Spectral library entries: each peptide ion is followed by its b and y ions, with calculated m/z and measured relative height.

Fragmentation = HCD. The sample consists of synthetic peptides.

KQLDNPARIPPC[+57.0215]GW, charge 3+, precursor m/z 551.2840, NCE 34
1036.590 / 10.26 b9
923.506 / 8.86 b8
885.440 / 7.41 y7
729.339 / 3.49 y6
724.377 / 17.66 b13++
696.367 / 14.49 b6
695.867 / 22.41 b12++
616.255 / 35.21 y5
615.851 / 11.10 b11++
599.315 / 19.34 b5
567.325 / 38.35 b10++
519.202 / 14.28 y4
518.799 / 76.90 b9++
485.272 / 16.11 b4
462.257 / 45.75 b8++
422.149 / 8.64 y3
370.245 / 7.40 b3
300.161 / 2.69 b5++
262.119 / 86.87 y2
257.161 / 6.56 b2
205.097 / 100.00 y1

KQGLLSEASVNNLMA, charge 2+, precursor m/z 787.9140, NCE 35
1241.648 / 67.23 b12
1127.605 / 47.32 b11
1013.563 / 75.85 b10
914.494 / 68.56 b9
827.462 / 88.12 b8
756.425 / 64.06 b7
677.870 / 68.23 b13++
627.382 / 29.71 b6
621.328 / 74.76 b12++
564.306 / 40.84 b11++
540.350 / 82.39 b5
457.751 / 27.53 b9++
427.266 / 68.37 b4
414.235 / 23.40 b8++
257.161 / 28.93 b2
221.095 / 100.00 y2

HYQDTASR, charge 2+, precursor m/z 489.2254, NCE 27
840.385 / 78.81 y7
677.321 / 100.00 y6
549.263 / 17.88 y5
544.215 / 8.34 b4
434.236 / 23.55 y4
301.130 / 53.76 b2
175.119 / 3.99 y1

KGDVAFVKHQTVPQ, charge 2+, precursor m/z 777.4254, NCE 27
1425.749 / 0.67 y13
1310.722 / 54.54 b12
1253.700 / 0.89 y11
1211.653 / 4.62 b11
1154.632 / 2.47 y10
1110.605 / 3.04 b10
1083.595 / 2.65 y9
982.547 / 1.16 b9
936.526 / 1.82 y8
845.488 / 3.66 b8
837.458 / 3.17 y7
717.393 / 7.39 b7
713.378 / 2.29 y13++
709.363 / 2.48 y6
704.391 / 5.62 b13++
655.864 / 34.96 b12++
627.354 / 1.13 y11++
618.325 / 3.11 b6
606.330 / 3.24 b11++
555.806 / 2.04 b10++
471.256 / 2.19 b5
444.245 / 0.62 y4
400.219 / 2.89 b4
343.198 / 3.23 y3
301.151 / 3.29 b3
244.129 / 100.00 y2
147.076 / 6.03 y1

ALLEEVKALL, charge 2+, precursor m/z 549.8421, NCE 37
967.582 / 1.87 b9
914.556 / 5.94 y8
854.498 / 15.76 b8
801.472 / 18.76 y7
783.461 / 24.40 b7
672.429 / 16.39 y6
655.366 / 5.63 b6
556.298 / 8.09 b5
543.386 / 18.07 y5
444.318 / 42.99 y4
427.753 / 0.74 b8++
427.255 / 3.82 b4
392.234 / 4.06 b7++
316.223 / 1.72 y3
298.213 / 14.06 b3
245.186 / 9.28 y2
185.128 / 100.00 b2
132.102 / 21.28 y1

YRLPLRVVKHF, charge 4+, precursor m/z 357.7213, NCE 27
643.393 / 5.30 b5
563.366 / 10.88 b9++
530.309 / 5.16 y4
499.319 / 11.94 b8++
498.311 / 69.58 y8++
449.785 / 43.38 y7++
433.256 / 29.64 b3
422.272 / 20.20 y10+++
400.250 / 19.12 b6++
393.243 / 13.56 y6++
332.543 / 10.07 y8+++
320.172 / 73.83 b2
303.145 / 100.00 y2
166.086 / 33.59 y1
160.589 / 3.90 b2++

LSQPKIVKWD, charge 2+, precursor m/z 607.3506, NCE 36
894.577 / 32.25 b8
885.519 / 100.00 y7
766.482 / 53.17 b7
667.414 / 70.12 b6
660.372 / 37.33 y5
554.330 / 43.80 b5
547.287 / 35.62 y4
448.219 / 73.88 y3
443.263 / 39.60 y7++
320.124 / 92.58 y2
201.123 / 41.11 b2

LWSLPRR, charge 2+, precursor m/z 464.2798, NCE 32
814.468 / 22.58 y6
753.441 / 10.30 b6
628.389 / 92.48 y5
428.273 / 53.32 y3
407.738 / 79.79 y6++
387.203 / 10.06 b3
314.698 / 21.72 y5++
300.171 / 44.41 b2
175.119 / 100.00 y1

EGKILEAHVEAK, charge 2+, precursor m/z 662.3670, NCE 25
1177.621 / 7.21 b11
1106.584 / 8.03 b10
1009.568 / 54.44 y9
977.541 / 8.62 b9
896.484 / 100.00 y8
783.400 / 54.20 y7
670.377 / 11.28 b6
654.357 / 47.46 y6
597.846 / 28.08 y11++
589.314 / 28.25 b11++
583.320 / 18.38 y5
569.335 / 20.80 y10++
553.796 / 11.68 b10++
541.334 / 10.18 b5
446.261 / 9.99 y4
428.250 / 42.92 b4
347.193 / 19.19 y3
315.166 / 25.73 b3
218.150 / 31.15 y2
187.071 / 5.84 b2
147.113 / 20.08 y1

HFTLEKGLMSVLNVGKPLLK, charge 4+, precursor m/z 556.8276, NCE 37
1057.550 / 5.00 b9
981.646 / 10.10 y9
926.511 / 7.13 b17++
926.509 / 7.13 b8
868.561 / 24.24 y8
756.404 / 8.98 b6
754.519 / 25.07 y7
735.892 / 3.72 b13++
678.871 / 4.45 b12++
655.450 / 65.97 y6
628.309 / 28.54 b5
622.329 / 10.75 b11++
598.429 / 7.97 y5
584.377 / 4.17 y11++
572.795 / 10.36 b10++
499.266 / 16.06 b4
491.326 / 5.38 y9++
470.334 / 100.00 y4
463.758 / 10.52 b8++
434.784 / 5.30 y8++
407.216 / 8.62 b7++
386.182 / 16.49 b3
382.199 / 3.54 b10+++
377.763 / 5.72 y7++
373.281 / 7.40 y3
285.135 / 60.79 b2
260.197 / 30.64 y2
187.144 / 7.42 y3++
147.113 / 56.69 y1